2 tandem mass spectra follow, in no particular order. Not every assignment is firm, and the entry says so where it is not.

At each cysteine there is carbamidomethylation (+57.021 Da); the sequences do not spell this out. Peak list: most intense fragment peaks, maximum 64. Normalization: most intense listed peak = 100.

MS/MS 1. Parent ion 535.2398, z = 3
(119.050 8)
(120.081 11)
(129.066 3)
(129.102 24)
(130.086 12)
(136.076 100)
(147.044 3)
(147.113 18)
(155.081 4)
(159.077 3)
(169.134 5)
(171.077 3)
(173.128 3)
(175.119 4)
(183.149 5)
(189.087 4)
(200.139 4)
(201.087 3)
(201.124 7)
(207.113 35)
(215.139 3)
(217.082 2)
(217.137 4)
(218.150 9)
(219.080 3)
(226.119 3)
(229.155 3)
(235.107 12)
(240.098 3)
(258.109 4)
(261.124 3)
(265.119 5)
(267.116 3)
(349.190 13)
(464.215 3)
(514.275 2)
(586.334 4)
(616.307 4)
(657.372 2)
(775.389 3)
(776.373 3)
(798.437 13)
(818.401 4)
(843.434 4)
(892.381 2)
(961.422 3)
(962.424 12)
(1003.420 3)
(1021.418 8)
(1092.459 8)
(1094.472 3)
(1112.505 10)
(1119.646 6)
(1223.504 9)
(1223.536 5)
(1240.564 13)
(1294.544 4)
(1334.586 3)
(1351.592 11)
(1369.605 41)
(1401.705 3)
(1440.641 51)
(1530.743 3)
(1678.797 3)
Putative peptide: YAEQAERYEDMAK
Assignment confidence: firm
Formula: C68H102N18O25S; Share of listed intensity explained: 66%; Cleavages seen: 8 of 12; Species: Nematostella vectensis; Precursor neutral mass: 1602.698 Da
Peak annotations:
(119.050 8) <n/a>
(120.081 11) <n/a>
(129.066 3) <n/a>
(129.102 24) <y(1)-18>
(130.086 12) <y(1)-17>
(136.076 100) <Y immonium>
(147.044 3) <n/a>
(147.113 18) <y(1)>
(155.081 4) <n/a>
(159.077 3) <n/a>
(169.134 5) <n/a>
(171.077 3) <n/a>
(173.128 3) <n/a>
(175.119 4) <n/a>
(183.149 5) <n/a>
(189.087 4) <n/a>
(200.139 4) <y(2)-18>
(201.087 3) <internal AE>
(201.124 7) <y(2)-17>
(207.113 35) <a(2)>
(215.139 3) <n/a>
(217.082 2) <n/a>
(217.137 4) <n/a>
(218.150 9) <y(2)>
(219.080 3) <n/a>
(226.119 3) <n/a>
(229.155 3) <n/a>
(235.107 12) <b(2)>
(240.098 3) <internal EQ-18>
(258.109 4) <internal EQ>
(261.124 3) <n/a>
(265.119 5) <n/a>
(267.116 3) <n/a>
(349.190 13) <y(3)>
(464.215 3) <y(4)>
(514.275 2) <n/a>
(586.334 4) <n/a>
(616.307 4) <n/a>
(657.372 2) <n/a>
(775.389 3) <n/a>
(776.373 3) <n/a>
(798.437 13) <n/a>
(818.401 4) <n/a>
(843.434 4) <n/a>
(892.381 2) <n/a>
(961.422 3) <n/a>
(962.424 12) <n/a>
(1003.420 3) <n/a>
(1021.418 8) <n/a>
(1092.459 8) <n/a>
(1094.472 3) <n/a>
(1112.505 10) <y(9)>
(1119.646 6) <n/a>
(1223.504 9) <n/a>
(1223.536 5) <y(10)-17>
(1240.564 13) <y(10)>
(1294.544 4) <n/a>
(1334.586 3) <n/a>
(1351.592 11) <y(11)-18>
(1369.605 41) <y(11)>
(1401.705 3) <n/a>
(1440.641 51) <y(12)>
(1530.743 3) <n/a>
(1678.797 3) <n/a>

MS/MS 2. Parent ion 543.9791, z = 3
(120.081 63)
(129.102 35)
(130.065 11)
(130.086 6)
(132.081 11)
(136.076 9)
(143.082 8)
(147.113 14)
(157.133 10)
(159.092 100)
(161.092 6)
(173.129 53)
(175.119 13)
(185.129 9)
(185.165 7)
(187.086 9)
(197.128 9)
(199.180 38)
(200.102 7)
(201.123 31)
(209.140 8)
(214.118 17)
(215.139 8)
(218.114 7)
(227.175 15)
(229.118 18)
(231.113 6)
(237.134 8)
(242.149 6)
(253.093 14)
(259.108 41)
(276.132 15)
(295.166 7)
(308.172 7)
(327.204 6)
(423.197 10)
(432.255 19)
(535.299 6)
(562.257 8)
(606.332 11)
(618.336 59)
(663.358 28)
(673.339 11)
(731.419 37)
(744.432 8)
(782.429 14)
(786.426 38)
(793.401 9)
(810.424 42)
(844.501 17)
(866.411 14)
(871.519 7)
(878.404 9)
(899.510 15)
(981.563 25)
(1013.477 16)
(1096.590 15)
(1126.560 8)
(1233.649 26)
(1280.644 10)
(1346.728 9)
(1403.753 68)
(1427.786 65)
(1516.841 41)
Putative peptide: LTKPWSSVNKRWK
Assignment confidence: fair
Precursor neutral mass: 1628.915 Da
Peak annotations:
(120.081 63) <n/a>
(129.102 35) <y(1)-18>
(130.065 11) <n/a>
(130.086 6) <y(1)-17>
(132.081 11) <n/a>
(136.076 9) <n/a>
(143.082 8) <n/a>
(147.113 14) <y(1)>
(157.133 10) <n/a>
(159.092 100) <W immonium>
(161.092 6) <n/a>
(173.129 53) <n/a>
(175.119 13) <n/a>
(185.129 9) <n/a>
(185.165 7) <n/a>
(187.086 9) <n/a>
(197.128 9) <b(2)-18>
(199.180 38) <n/a>
(200.102 7) <n/a>
(201.123 31) <n/a>
(209.140 8) <n/a>
(214.118 17) <n/a>
(215.139 8) <b(2)>
(218.114 7) <n/a>
(227.175 15) <n/a>
(229.118 18) <n/a>
(231.113 6) <n/a>
(237.134 8) <n/a>
(242.149 6) <n/a>
(253.093 14) <n/a>
(259.108 41) <n/a>
(276.132 15) <n/a>
(295.166 7) <n/a>
(308.172 7) <n/a>
(327.204 6) <n/a>
(423.197 10) <n/a>
(432.255 19) <n/a>
(535.299 6) <n/a>
(562.257 8) <n/a>
(606.332 11) <n/a>
(618.336 59) <n/a>
(663.358 28) <n/a>
(673.339 11) <n/a>
(731.419 37) <n/a>
(744.432 8) <n/a>
(782.429 14) <n/a>
(786.426 38) <n/a>
(793.401 9) <n/a>
(810.424 42) <n/a>
(844.501 17) <n/a>
(866.411 14) <n/a>
(871.519 7) <n/a>
(878.404 9) <n/a>
(899.510 15) <n/a>
(981.563 25) <n/a>
(1013.477 16) <n/a>
(1096.590 15) <n/a>
(1126.560 8) <n/a>
(1233.649 26) <n/a>
(1280.644 10) <n/a>
(1346.728 9) <n/a>
(1403.753 68) <n/a>
(1427.786 65) <n/a>
(1516.841 41) <y(12)>

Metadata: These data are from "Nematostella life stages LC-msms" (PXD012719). Taxonomy: Nematostella vectensis. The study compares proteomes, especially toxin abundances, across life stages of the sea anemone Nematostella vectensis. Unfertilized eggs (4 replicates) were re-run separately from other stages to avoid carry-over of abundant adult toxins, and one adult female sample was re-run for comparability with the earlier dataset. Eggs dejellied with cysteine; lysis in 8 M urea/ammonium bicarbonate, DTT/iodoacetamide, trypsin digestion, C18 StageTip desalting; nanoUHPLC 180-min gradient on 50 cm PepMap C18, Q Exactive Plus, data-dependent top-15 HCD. Digestion was done with trypsin. Fragment m/z values are singly charged equivalents where a charge could be assigned, and as recorded otherwise.